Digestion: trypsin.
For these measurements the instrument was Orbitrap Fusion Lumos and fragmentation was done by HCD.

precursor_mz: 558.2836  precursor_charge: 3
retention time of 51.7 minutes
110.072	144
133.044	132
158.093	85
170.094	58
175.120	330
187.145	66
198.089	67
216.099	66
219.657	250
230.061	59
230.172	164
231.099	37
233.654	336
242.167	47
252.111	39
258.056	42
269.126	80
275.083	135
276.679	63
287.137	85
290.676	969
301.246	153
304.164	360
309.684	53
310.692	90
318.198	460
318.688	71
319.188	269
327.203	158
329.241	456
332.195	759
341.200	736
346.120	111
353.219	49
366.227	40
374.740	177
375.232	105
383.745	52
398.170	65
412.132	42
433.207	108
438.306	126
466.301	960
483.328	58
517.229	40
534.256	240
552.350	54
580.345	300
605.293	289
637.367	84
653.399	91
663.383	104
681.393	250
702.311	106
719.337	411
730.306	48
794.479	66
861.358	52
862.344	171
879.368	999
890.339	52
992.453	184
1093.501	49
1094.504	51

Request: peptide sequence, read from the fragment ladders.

The precursor has m/z 558.2836 and charge 3+, which gives a neutral mass of 1671.829 Da.

Stepping through the y ions from the C-terminus, beginning from water plus a proton (19.018):
y1 175.120: +156.102 = R
y2 304.164: +129.044 = E
y3 433.207: +129.043 = E
y4 534.256: +101.049 = T
y5 605.293: +71.037 = A
y6 719.337: +114.044 = N
y7 879.368: +160.031 = C(+57.02)
y8 992.453: +113.085 = L/I
y9 1093.501: +101.048 = T
Difference between MH+ and the last y ion: 579.34 = a gap, not read here

Beginning at a proton (1.007), read the b ions from the N-terminus:
b1 329.241: +328.234 = V with the terminal +229.16
b2 466.301: +137.060 = H
b3 580.345: +114.044 = N
b4 681.393: +101.048 = T
b5 794.479: +113.086 = L/I

So the match is (tmt)-VHNTIC(cam)NATEER, and its mass works out to 1671.820 Da. Note that the steps do not separate L from I.

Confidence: very high, 99%
What each peak is: 175.120 y1, 304.164 y2, 433.207 y3, 534.256 y4, 605.293 y5, 719.337 y6, 879.368 y7, 992.453 y8, 1093.501 y9, 329.241 b1, 466.301 b2, 233.654 b2²⁺, 580.345 b3, 290.676 b3²⁺, 681.393 b4, 341.200 b4²⁺, 794.479 b5, 158.093 y1-NH3, 287.137 y2-NH3, 517.229 y4-NH3, 702.311 y6-NH3, 861.358 y7-H2O, 862.344 y7-NH3, 663.383 b4-H2O, 332.195 b4-H2O²⁺, 301.246 a1, 438.306 a2, 552.350 a3, 653.399 a4, 198.089 int. NT-H2O, 216.099 int. NT, 231.099 int. TE, 252.111 int. HN, 275.083 int. C(cam)N, 346.120 int. C(cam)NA, 110.072 Imm-H, 133.044 Imm-C(cam), 230.172 whole tag, 1094.504 y9 isotope